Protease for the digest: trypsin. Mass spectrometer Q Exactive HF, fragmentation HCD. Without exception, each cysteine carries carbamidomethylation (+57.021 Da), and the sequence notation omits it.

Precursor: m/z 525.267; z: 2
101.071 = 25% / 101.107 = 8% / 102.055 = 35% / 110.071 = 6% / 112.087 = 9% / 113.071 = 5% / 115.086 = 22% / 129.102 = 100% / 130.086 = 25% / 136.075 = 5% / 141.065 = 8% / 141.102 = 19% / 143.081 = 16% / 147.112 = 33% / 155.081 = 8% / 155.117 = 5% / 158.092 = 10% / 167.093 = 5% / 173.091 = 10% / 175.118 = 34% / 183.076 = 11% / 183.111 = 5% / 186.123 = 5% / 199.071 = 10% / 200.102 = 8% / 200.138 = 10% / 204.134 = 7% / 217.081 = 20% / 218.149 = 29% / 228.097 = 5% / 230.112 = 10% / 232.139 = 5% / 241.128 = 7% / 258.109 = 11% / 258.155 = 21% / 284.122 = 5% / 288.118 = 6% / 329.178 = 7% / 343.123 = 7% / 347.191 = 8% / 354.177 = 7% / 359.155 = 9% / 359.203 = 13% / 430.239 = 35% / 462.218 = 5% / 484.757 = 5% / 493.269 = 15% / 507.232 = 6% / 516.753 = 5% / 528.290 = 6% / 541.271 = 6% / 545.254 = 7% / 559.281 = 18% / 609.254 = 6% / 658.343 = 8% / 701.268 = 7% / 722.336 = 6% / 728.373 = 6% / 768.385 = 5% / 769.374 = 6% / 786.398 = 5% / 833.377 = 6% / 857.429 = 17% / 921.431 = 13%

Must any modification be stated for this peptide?
Affirmative: oxidation on M5.

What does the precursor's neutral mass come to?
1048.519 Da, i.e. (m/z − 1.00728) × 2.

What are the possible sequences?
KAQIM[Oxidation]DEAK 99%

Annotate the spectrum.
101.071: imm(Q)
101.107: a1
102.055: imm(E)
129.102: y1-H2O
130.086: y1-NH3
147.112: y1
183.111: b2-NH3
200.138: b2
218.149: y2
329.178: y3-H2O
347.191: y3
462.218: y4
493.269: p-CH4SO²⁺
516.753: p-NH3²⁺
545.254: y5-CH4SO
609.254: y5
658.343: y6-CH4SO
722.336: y6
768.385: b7-CH4SO
786.398: y7-CH4SO
857.429: y8-CH4SO
921.431: y8

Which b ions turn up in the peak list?
b2.

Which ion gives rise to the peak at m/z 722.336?
For m/z 722.336, the assignment is y6: the last 6 residues (IMDEAK), charge 1+.

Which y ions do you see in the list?
y1, y2, y3, y4, y5, y6 and y8.